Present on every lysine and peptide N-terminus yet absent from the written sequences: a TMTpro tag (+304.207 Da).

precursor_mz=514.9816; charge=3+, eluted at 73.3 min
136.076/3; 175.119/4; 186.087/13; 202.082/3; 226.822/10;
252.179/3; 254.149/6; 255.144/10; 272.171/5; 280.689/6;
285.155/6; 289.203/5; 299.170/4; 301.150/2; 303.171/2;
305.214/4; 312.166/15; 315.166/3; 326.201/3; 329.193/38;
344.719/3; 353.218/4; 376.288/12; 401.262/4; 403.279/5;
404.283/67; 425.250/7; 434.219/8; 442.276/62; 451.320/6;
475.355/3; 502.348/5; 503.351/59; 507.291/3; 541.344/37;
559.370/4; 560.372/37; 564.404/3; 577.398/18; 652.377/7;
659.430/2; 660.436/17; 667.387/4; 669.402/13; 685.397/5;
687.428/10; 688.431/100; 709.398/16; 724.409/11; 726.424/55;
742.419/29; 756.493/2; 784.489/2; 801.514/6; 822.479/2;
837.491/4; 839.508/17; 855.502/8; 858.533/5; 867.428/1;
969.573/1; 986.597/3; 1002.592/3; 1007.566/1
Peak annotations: no ion series assigned
Ranked matches: unidentified
Neutral mass: 1541.923 Da

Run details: Proteolytic enzyme: trypsin. Acquired on Orbitrap Fusion Lumos.